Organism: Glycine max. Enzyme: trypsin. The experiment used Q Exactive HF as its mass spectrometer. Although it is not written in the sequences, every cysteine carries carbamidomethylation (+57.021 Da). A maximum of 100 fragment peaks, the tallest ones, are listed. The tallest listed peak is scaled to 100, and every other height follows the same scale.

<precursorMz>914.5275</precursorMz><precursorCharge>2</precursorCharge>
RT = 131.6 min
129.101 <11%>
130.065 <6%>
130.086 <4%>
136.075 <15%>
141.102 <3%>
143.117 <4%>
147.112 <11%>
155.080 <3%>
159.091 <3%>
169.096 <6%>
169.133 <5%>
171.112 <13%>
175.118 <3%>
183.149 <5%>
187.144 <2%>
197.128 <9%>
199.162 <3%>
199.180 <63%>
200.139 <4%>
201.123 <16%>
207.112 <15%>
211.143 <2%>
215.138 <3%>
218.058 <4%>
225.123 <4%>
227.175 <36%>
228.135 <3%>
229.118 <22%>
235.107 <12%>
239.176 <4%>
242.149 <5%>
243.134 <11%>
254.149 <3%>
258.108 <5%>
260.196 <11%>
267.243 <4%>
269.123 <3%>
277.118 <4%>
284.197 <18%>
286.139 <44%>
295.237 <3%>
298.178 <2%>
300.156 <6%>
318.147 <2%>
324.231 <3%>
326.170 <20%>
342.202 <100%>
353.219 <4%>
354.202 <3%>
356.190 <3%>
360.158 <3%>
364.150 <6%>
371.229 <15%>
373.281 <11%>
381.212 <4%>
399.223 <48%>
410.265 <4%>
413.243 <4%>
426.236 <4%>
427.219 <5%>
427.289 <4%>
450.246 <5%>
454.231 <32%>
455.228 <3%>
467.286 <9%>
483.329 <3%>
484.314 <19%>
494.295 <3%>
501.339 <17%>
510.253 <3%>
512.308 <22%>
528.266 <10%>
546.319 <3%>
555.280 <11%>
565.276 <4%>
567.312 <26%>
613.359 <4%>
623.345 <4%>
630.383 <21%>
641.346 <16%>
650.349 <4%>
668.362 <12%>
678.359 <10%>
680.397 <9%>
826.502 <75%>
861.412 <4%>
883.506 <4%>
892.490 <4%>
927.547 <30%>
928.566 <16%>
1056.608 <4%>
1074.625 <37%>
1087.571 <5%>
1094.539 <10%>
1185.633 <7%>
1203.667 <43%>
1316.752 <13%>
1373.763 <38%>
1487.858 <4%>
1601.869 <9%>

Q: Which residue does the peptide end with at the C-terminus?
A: It is lysine (K).

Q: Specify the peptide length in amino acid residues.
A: 16 residues long.

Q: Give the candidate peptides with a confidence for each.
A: LIDLGLEFTPVEQIIK
Match probability: 99%

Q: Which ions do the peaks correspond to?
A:
y1-H2O: 129.101
y1-NH3: 130.086
int LG-CO: 143.117
y1: 147.112
int PV-CO: 169.133
int LG: 171.112
int PV: 197.128
a2: 199.180
int ID-CO: 201.123
int LE-CO: 215.138
int LE-H2O: 225.123
b2: 227.175
int ID: 229.118
int QI: 242.149
int LE: 243.134
int EQ: 258.108
y2: 260.196
int EF: 277.118
int LGL: 284.197
int DLG: 286.139
int TPV: 298.178
int GLE: 300.156
int PVE: 326.170
b3: 342.202
y3: 373.281
int IDLG: 399.223
int TPVE: 427.219
int PVEQ: 454.231
y4-H2O: 483.329
y4-NH3: 484.314
b5-H2O: 494.295
y4: 501.339
b5: 512.308
int PVEQI: 567.312
y5-NH3: 613.359
y5: 630.383
int PVEQII: 680.397
y7: 826.502
b8-H2O: 883.506
y8: 927.547
y9-H2O: 1056.608
y9: 1074.625
y10-H2O: 1185.633
y10: 1203.667
y11: 1316.752
y12: 1373.763
y14: 1601.869

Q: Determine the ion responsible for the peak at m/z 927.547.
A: m/z 927.547 is y8: the last 8 residues (TPVEQIIK), charge 1+.

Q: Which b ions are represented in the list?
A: b2, b3 and b5.

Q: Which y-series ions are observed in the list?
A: y1, y2, y3, y4, y5, y7, y8, y9, y10, y11, y12 and y14.